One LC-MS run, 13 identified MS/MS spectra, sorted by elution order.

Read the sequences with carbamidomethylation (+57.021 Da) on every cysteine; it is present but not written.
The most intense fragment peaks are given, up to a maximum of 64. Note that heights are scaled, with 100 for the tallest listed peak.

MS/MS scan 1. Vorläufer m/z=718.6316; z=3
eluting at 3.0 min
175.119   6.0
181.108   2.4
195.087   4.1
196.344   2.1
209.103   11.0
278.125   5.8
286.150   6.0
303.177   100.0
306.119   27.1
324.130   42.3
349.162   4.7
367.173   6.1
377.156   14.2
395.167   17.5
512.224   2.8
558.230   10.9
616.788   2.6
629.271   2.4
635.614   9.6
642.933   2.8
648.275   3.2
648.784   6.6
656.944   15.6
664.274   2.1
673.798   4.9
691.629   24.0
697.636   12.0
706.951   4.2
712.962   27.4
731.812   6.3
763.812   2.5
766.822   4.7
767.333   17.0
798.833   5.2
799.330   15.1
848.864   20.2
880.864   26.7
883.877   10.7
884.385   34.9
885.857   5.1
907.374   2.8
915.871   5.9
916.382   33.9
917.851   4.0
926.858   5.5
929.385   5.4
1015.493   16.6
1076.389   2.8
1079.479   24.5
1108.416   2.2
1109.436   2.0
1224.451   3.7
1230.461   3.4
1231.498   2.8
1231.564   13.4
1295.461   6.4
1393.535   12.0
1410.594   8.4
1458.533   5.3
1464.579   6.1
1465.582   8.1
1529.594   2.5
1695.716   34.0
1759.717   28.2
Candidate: EGHAYADDTDQETM[Oxidation]RDQR
Conf.: near certain
Next best: none in contention
Modifications: oxidation on M14
Calculated monoisotopic mass: 2152.8716 Da
Error: +0.6 ppm
Organism: Sordaria macrospora
Fragment matches:
y1	175.119
HA-CO internal	181.108
GH internal	195.087
HA internal	209.103
y2-NH3	286.150
y2	303.177
b3-H2O	306.119
b3	324.130
a4	367.173
b4-H2O	377.156
b4	395.167
b5	558.230
b6	629.271
y10++	648.275
parent-NH3+++	712.962
y13++	798.833
y15-CH4SO++	883.877
y15-NH3++	907.374
y15++	915.871
b16-NH3++	917.851
y8-CH4SO	1015.493
y8	1079.479
y10-CH4SO	1231.564
y11	1410.594
y14-CH4SO	1695.716
y14	1759.717

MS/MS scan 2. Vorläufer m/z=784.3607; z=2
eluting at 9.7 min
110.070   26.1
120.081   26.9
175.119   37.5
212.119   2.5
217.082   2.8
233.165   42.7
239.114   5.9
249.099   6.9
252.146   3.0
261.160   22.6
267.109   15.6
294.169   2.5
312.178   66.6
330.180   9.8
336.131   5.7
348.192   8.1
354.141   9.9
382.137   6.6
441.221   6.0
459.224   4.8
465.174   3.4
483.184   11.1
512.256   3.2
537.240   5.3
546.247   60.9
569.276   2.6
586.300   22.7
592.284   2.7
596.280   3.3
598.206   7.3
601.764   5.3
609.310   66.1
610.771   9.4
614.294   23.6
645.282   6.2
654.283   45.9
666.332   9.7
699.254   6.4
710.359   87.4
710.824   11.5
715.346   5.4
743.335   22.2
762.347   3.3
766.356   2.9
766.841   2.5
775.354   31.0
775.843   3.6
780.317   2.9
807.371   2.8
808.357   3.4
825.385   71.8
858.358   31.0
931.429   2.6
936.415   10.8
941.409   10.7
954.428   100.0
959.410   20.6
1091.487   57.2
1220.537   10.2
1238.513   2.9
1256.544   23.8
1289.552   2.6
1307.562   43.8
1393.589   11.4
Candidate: FLSEHEDTPAEHR
Conf.: near certain
Next best: none in contention
Modifications: none
Calculated monoisotopic mass: 1566.7063 Da
Error: +0.4 ppm
Organism: Sordaria macrospora
Fragment matches:
Imm-H	110.070
Imm-F	120.081
y1	175.119
SE internal	217.082
a2	233.165
EH-CO internal	239.114
EH-H2O internal	249.099
b2	261.160
EH internal	267.109
y2-H2O	294.169
y2	312.178
b3-H2O	330.180
SEH-H2O internal	336.131
b3	348.192
SEH internal	354.141
HED internal	382.137
y3	441.221
b4-H2O	459.224
SEHE internal	483.184
y4	512.256
y9-H2O++	537.240
y9++	546.247
a5	586.300
y5-NH3	592.284
b5-H2O	596.280
y10-H2O++	601.764
y5	609.310
y10++	610.771
b5	614.294
y11-H2O++	645.282
y11++	654.283
y6	710.359
y12++	710.824
a6	715.346
b6	743.335
parent-H2O++	775.354
parent-NH3++	775.843
y7-H2O	807.371
y7-NH3	808.357
y7	825.385
b7	858.358
y8-H2O	936.415
b8-H2O	941.409
y8	954.428
b8	959.410
y9	1091.487
y10	1220.537
b11	1256.544
y11-H2O	1289.552
y11	1307.562

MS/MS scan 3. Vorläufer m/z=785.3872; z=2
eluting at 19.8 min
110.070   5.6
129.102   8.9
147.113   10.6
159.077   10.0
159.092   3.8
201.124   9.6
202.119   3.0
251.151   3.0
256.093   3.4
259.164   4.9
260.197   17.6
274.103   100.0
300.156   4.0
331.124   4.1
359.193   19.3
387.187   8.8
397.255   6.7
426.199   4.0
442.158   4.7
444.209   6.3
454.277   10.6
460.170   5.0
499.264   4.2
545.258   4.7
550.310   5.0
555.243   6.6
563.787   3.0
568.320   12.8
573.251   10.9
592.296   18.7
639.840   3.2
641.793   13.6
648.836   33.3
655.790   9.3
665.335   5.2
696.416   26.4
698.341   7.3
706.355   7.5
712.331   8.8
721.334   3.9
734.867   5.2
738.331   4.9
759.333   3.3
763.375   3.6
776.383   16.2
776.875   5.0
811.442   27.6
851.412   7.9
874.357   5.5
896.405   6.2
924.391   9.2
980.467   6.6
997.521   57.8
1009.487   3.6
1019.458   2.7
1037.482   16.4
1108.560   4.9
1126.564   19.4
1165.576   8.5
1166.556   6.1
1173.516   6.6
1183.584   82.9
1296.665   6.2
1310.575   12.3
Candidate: TGDIGEWDKNGHLK
Conf.: near certain
Next best: none in contention
Modifications: none
Calculated monoisotopic mass: 1568.7583 Da
Error: +1.0 ppm
Organism: Sordaria macrospora
Fragment matches:
Imm-H	110.070
y1-H2O	129.102
y1	147.113
b2	159.077
Imm-W	159.092
HL internal	251.151
b3-H2O	256.093
y2	260.197
b3	274.103
IGE internal	300.156
a4	359.193
b4	387.187
y3	397.255
b5-H2O	426.199
b5	444.209
y4	454.277
y8++	499.264
a6	545.258
b6-H2O	555.243
y9++	563.787
y5	568.320
b6	573.251
y10++	592.296
y11++	648.836
b12++	655.790
y6	696.416
y12++	706.355
b13++	712.331
y13++	734.867
b7	759.333
parent-H2O++	776.383
parent-NH3++	776.875
y7	811.442
b8	874.357
y8	997.521
y9-H2O	1108.560
y9	1126.564
y10-H2O	1165.576
y10-NH3	1166.556
b11	1173.516
y10	1183.584
y11	1296.665
b12	1310.575

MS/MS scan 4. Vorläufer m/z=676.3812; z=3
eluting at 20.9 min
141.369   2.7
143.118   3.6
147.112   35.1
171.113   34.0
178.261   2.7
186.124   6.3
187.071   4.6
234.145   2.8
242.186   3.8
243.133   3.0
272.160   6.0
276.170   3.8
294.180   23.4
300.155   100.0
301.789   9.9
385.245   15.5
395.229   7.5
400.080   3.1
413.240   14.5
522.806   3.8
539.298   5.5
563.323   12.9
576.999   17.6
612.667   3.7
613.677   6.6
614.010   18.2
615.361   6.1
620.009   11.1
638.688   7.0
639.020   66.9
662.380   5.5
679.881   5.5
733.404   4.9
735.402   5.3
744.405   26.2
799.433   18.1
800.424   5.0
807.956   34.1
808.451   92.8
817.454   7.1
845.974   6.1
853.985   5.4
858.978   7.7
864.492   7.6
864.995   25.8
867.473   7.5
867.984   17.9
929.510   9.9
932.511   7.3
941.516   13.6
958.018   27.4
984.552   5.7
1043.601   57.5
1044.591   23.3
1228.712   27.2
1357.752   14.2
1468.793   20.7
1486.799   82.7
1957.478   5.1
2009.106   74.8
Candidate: LGEIKEEGKPQRVPATFK
Conf.: near certain
Next best: none in contention
Modifications: none
Calculated monoisotopic mass: 2026.1211 Da
Error: +0.3 ppm
Organism: Sordaria macrospora
Fragment matches:
a2	143.118
y1	147.112
b2	171.113
GK internal	186.124
GE internal	187.071
IK internal	242.186
EI internal	243.133
a3	272.160
y2-H2O	276.170
y2	294.180
b3	300.155
a4	385.245
y3	395.229
b4	413.240
y5	563.323
y17+++	638.688
y6	662.380
y14++	807.956
b15-NH3++	808.451
b16-NH3++	858.978
y15++	864.492
b16++	867.473
y8-NH3	929.510
b17-NH3++	932.511
y9	1043.601
y11	1228.712
y12	1357.752
y13-H2O	1468.793
y13	1486.799

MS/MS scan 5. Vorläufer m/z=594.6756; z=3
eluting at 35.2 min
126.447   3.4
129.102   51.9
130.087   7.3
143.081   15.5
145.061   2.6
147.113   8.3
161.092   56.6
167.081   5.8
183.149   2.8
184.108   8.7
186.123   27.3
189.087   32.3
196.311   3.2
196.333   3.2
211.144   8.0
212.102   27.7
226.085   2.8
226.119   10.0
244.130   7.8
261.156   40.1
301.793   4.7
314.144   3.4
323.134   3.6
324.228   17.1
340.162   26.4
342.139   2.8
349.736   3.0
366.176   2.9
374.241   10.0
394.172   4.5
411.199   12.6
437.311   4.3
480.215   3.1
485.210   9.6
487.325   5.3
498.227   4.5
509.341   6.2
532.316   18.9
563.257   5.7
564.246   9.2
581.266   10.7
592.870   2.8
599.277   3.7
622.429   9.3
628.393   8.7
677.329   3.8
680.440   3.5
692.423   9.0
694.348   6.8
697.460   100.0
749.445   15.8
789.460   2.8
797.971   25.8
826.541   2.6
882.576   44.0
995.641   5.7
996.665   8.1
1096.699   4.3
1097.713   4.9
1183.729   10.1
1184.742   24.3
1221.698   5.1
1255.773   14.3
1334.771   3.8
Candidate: TSPNQASTIGKPLLINK
Conf.: near certain
Next best: none in contention
Modifications: none
Calculated monoisotopic mass: 1781.0047 Da
Error: +0.2 ppm
Organism: Sordaria macrospora
Fragment matches:
y1-H2O	129.102
y1-NH3	130.087
y1	147.113
a2	161.092
PL-CO internal	183.149
PN-CO internal	184.108
GK internal	186.123
b2	189.087
PL internal	211.144
PN internal	212.102
y2-NH3	244.130
y2	261.156
NQA internal	314.144
PLL internal	324.228
PNQ internal	340.162
y3	374.241
PNQA internal	411.199
PLLI internal	437.311
y4	487.325
PNQAS internal	498.227
b6-H2O	581.266
b6	599.277
y6-NH3	680.440
y6	697.460
y8	882.576
y10	1096.699
y11	1183.729

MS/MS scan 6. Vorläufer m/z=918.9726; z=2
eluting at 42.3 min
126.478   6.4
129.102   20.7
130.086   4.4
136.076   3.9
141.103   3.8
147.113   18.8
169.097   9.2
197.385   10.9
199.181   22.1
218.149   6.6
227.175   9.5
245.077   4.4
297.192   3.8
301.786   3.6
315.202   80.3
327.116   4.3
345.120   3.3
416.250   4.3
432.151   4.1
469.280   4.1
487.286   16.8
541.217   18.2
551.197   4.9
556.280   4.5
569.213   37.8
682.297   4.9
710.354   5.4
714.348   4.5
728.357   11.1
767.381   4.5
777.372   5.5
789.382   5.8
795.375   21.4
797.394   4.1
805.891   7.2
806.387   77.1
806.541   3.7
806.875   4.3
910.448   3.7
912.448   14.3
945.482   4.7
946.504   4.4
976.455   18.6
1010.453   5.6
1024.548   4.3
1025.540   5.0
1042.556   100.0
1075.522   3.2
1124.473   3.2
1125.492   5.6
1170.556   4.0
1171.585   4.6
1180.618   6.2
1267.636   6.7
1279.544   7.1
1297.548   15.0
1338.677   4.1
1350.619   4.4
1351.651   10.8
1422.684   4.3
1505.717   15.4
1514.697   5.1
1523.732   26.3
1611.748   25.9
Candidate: ILPSCSHPPFVDATPAK
Conf.: very likely
Next best: none in contention
Modifications: only the fixed ones
Calculated monoisotopic mass: 1835.9240 Da
Error: +3.6 ppm
Organism: Sordaria macrospora
Fragment matches:
y1-H2O	129.102
y1-NH3	130.086
PA-CO internal	141.103
y1	147.113
PA internal	169.097
a2	199.181
y2	218.149
b2	227.175
y3-H2O	297.192
y3	315.202
PSC internal	345.120
y4	416.250
PSCS internal	432.151
y5-H2O	469.280
y5	487.286
PSCSH internal	569.213
a7	767.381
b7-H2O	777.372
b7	795.375
y15++	805.891
parent-NH3++	910.448
y10-H2O	1024.548
y10	1042.556

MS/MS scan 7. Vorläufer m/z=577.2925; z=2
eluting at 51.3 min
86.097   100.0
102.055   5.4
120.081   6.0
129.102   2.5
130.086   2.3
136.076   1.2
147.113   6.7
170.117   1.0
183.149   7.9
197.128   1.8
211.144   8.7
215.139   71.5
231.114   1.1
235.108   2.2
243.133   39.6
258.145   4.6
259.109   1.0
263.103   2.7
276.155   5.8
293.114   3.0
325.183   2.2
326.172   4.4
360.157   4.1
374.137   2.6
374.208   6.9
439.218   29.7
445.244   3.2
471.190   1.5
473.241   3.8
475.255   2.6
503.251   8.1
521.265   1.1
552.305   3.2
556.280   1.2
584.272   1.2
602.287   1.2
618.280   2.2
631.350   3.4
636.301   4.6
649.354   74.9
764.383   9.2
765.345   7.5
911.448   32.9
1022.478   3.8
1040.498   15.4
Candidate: IEFDPIYEK
Conf.: near certain
Next best: none in contention
Modifications: none
Calculated monoisotopic mass: 1152.5703 Da
Error: +0.1 ppm
Organism: Sordaria macrospora
Fragment matches:
Imm-L/I	86.097
Imm-E	102.055
Imm-F	120.081
y1-H2O	129.102
y1-NH3	130.086
Imm-Y	136.076
y1	147.113
PI-CO internal	183.149
PI internal	211.144
a2	215.139
FD-CO internal	235.108
b2	243.133
y2-H2O	258.145
FD internal	263.103
y2	276.155
YE internal	293.114
y5++	325.183
DPI internal	326.172
FDP internal	360.157
PIY internal	374.208
y3	439.218
FDPI internal	473.241
PIYE internal	503.251
y4	552.305
b5-H2O	584.272
b5	602.287
y5-H2O	631.350
y5	649.354
y6	764.383
y7	911.448
y8-H2O	1022.478
y8	1040.498

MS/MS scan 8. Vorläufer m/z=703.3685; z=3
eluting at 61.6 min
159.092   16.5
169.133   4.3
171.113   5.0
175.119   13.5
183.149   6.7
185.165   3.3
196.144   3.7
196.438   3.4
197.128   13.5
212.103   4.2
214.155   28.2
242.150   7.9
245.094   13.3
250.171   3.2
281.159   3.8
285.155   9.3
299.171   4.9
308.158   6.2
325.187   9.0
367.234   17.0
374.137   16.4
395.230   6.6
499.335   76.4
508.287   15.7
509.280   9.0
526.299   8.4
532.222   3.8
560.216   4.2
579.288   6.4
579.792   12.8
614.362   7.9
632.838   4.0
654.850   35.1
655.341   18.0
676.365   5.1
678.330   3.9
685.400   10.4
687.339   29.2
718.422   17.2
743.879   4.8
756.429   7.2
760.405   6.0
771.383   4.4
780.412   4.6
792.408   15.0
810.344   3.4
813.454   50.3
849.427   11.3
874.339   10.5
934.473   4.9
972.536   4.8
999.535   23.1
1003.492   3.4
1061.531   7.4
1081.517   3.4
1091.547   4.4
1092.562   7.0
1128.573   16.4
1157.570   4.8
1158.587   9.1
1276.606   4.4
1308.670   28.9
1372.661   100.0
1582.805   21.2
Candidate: QIGINPLPM[Oxidation]EWGAADPVKR
Conf.: near certain
Next best: none in contention
Modifications: oxidation on M9
Calculated monoisotopic mass: 2107.0884 Da
Error: -2.3 ppm
Organism: Sordaria macrospora
Fragment matches:
Imm-W	159.092
PV-CO internal	169.133
IG internal	171.113
y1	175.119
PV internal	197.128
NP internal	212.103
a2	214.155
b2	242.150
PM[Oxidation] internal	245.094
y4++	250.171
b3-H2O	281.159
GIN internal	285.155
b3	299.171
INP internal	325.187
PM[Oxidation]E internal	374.137
b4-NH3	395.230
y4	499.335
b5-H2O	508.287
b5	526.299
PM[Oxidation]EW internal	560.216
y5	614.362
y6	685.400
b7-H2O	718.422
y7	756.429
y8	813.454
y9	999.535
b10-H2O	1091.547
y10	1128.573
y12-CH4SO	1308.670
y12	1372.661
y14	1582.805

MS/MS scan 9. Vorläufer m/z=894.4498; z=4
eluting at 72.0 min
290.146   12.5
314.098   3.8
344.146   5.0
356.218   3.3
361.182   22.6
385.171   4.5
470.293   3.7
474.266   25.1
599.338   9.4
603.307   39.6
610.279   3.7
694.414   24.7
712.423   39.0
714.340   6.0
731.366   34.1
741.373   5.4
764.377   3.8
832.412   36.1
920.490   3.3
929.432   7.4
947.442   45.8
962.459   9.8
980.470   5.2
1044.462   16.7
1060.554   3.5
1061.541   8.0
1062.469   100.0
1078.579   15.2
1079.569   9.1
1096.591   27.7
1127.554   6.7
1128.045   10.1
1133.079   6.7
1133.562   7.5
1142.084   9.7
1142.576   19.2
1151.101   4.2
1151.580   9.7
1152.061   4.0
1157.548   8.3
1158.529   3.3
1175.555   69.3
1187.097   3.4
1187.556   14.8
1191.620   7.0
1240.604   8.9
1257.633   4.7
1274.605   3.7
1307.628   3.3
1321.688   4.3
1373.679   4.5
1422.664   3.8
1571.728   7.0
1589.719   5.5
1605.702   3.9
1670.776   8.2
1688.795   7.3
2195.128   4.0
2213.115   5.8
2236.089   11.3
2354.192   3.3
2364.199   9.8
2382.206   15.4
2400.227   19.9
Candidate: ELLDKIPEGTPQPTVHTIDESVLDDTQELADR
Conf.: near certain
Next best: none in contention
Modifications: none
Calculated monoisotopic mass: 3573.7686 Da
Error: +0.4 ppm
Organism: Sordaria macrospora
Fragment matches:
y2	290.146
LDD internal	344.146
b3	356.218
y3	361.182
PEGT internal	385.171
y4	474.266
b5	599.338
y5	603.307
PEGTPQ internal	610.279
b6-H2O	694.414
b6	712.423
y6-NH3	714.340
y6	731.366
y7	832.412
y8-H2O	929.432
y8	947.442
y9-H2O	1044.462
y9	1062.469
b10-H2O	1078.579
b10-NH3	1079.569
b10	1096.591
y20++	1127.554
b21-H2O++	1142.084
b21-NH3++	1142.576
y10-H2O	1157.548
y10-NH3	1158.529
y10	1175.555
b22-H2O++	1191.620
y11	1274.605
b12	1321.688
y14	1605.702
y20-H2O	2236.089
b22-H2O	2382.206
b22	2400.227

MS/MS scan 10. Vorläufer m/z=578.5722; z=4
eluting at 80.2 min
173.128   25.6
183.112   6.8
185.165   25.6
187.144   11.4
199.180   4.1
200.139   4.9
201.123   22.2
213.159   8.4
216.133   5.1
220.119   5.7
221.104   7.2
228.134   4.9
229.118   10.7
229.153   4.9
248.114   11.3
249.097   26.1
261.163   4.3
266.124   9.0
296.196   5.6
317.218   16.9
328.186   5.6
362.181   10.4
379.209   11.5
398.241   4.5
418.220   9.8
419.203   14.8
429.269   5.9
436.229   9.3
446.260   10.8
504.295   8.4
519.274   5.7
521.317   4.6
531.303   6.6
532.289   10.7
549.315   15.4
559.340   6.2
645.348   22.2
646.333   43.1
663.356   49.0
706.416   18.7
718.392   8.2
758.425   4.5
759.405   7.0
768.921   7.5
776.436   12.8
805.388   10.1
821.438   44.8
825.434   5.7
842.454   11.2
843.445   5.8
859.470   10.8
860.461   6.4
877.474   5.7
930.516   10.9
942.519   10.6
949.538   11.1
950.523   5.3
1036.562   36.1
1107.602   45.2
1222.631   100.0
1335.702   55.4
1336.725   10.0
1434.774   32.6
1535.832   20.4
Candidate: QHLGINLTVIDASKDFLEGLK
Conf.: near certain
Next best: none in contention
Modifications: none
Calculated monoisotopic mass: 2310.2583 Da
Error: +0.6 ppm
Organism: Sordaria macrospora
Fragment matches:
TV-CO internal	173.128
TV-H2O internal	183.112
VI-CO internal	185.165
IN-CO internal	200.139
TV internal	201.123
VI internal	213.159
SK internal	216.133
IN internal	228.134
ID internal	229.118
b2-H2O	248.114
b2-NH3	249.097
b2	266.124
y3	317.218
VID internal	328.186
b3-NH3	362.181
b3	379.209
LGIN internal	398.241
b4-H2O	418.220
b4-NH3	419.203
b4	436.229
y4	446.260
a5	521.317
b5-H2O	531.303
b5-NH3	532.289
b5	549.315
y5	559.340
b6-H2O	645.348
b6-NH3	646.333
b6	663.356
y6	706.416
b7-H2O	758.425
b7-NH3	759.405
b7	776.436
y7	821.438
b8-H2O	859.470
b8-NH3	860.461
b8	877.474
y8	949.538
y9	1036.562
y10	1107.602
y11	1222.631
y12	1335.702
y13	1434.774
y14	1535.832

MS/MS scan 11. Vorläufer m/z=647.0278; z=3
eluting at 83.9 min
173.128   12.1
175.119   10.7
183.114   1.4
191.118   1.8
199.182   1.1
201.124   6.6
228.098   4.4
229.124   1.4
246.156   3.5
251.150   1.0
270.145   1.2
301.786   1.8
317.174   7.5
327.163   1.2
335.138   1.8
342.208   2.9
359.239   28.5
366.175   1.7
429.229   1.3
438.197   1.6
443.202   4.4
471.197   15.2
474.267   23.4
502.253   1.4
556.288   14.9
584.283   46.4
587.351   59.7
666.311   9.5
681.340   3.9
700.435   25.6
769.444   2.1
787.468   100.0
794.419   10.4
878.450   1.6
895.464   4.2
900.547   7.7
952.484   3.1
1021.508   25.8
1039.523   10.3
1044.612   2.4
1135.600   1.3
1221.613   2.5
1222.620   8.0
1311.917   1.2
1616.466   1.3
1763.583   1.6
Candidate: AFDHIPLTGSISIIDLAR
Conf.: near certain
Next best: none in contention
Modifications: none
Calculated monoisotopic mass: 1938.0575 Da
Error: +2.1 ppm
Organism: Sordaria macrospora
Fragment matches:
SI-CO internal	173.128
y1	175.119
SI-H2O internal	183.114
a2	191.118
SI internal	201.124
y4-NH3++	229.124
y2	246.156
HI internal	251.150
y3	359.239
DHI internal	366.175
a4	443.202
b4	471.197
y4	474.267
a5	556.288
b5	584.283
y5	587.351
b6	681.340
y6	700.435
y7	787.468
b7	794.419
b8	895.464
y8	900.547
b9	952.484
b10-H2O	1021.508
b10	1039.523
y10	1044.612

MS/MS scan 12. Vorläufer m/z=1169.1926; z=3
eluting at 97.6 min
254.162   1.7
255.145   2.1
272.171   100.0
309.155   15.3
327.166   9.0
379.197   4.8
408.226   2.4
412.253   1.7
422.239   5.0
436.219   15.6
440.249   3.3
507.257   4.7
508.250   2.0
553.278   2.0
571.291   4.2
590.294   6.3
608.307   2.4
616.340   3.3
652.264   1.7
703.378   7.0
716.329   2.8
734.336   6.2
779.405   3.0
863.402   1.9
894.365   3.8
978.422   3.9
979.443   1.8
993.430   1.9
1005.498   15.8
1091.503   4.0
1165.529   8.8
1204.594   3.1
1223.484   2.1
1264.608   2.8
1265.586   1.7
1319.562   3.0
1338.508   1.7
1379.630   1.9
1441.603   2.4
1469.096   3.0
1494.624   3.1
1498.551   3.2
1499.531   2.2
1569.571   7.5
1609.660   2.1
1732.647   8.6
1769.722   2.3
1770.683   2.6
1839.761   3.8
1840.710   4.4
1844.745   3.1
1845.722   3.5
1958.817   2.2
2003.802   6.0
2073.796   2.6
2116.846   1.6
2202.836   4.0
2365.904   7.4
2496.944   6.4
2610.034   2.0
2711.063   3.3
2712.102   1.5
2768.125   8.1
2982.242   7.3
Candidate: QVAPGATLMYEDILYACDDDVCPEYTKDPR
Conf.: very likely
Next best: none in contention
Modifications: only the fixed ones
Calculated monoisotopic mass: 3504.5524 Da
Error: +1.0 ppm
Organism: Sordaria macrospora
Fragment matches:
y2-H2O	254.162
y2-NH3	255.145
y2	272.171
PGAT internal	327.166
b4-NH3	379.197
b5-NH3	436.219
PGATL internal	440.249
b6-NH3	507.257
PGATLM internal	571.291
b7-NH3	608.307
y5	616.340
PEYTKD internal	734.336
y6	779.405
y8	1005.498
y9	1165.529
y10	1264.608
y11	1379.630
y12	1494.624
y13	1609.660
y14	1769.722
y16	2003.802
y22	2768.125
y24	2982.242

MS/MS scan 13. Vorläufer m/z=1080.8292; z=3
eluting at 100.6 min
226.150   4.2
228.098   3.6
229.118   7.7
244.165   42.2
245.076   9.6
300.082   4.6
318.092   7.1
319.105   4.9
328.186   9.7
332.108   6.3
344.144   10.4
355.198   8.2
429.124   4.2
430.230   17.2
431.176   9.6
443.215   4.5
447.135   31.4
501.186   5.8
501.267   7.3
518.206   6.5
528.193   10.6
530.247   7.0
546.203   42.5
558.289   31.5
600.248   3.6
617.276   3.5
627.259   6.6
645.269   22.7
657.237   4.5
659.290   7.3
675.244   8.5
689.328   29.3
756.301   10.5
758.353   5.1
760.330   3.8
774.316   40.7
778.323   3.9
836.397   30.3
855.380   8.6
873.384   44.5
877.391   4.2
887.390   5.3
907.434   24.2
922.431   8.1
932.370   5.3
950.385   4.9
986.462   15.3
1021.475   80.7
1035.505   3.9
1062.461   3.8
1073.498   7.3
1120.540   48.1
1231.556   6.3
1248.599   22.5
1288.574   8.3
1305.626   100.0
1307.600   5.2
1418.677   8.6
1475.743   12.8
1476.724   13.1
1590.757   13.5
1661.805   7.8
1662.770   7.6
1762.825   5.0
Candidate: DSDEVVEVISCASSTADGLGQVNAFMGAGEPK
Conf.: near certain
Next best: none in contention
Modifications: only the fixed ones
Calculated monoisotopic mass: 3239.4598 Da
Error: +1.8 ppm
Organism: Sordaria macrospora
Fragment matches:
EV internal	229.118
y2	244.165
DE internal	245.076
b3-H2O	300.082
b3	318.092
SCA internal	319.105
EVV internal	328.186
SDE internal	332.108
DEV internal	344.144
y3-H2O	355.198
b4-H2O	429.124
y4	430.230
SDEV internal	431.176
DEVV internal	443.215
b4	447.135
y5	501.267
a5	518.206
b5-H2O	528.193
b5	546.203
y6	558.289
a6	617.276
b6-H2O	627.259
b6	645.269
y7	689.328
b7-H2O	756.301
b7	774.316
y8	836.397
b8-H2O	855.380
b8	873.384
y9	907.434
b9	986.462
y10	1021.475
b10	1073.498
y11	1120.540
y12	1248.599
y13	1305.626
y15	1475.743
y16	1590.757
y17	1661.805
y18	1762.825

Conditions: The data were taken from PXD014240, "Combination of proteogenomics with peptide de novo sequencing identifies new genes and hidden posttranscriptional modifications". In terms of species, the sample is from Sordaria macrospora. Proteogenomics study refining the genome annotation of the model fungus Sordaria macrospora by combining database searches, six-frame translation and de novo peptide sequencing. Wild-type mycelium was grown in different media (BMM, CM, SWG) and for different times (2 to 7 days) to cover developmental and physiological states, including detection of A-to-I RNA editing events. The proteins had been digested by trypsin.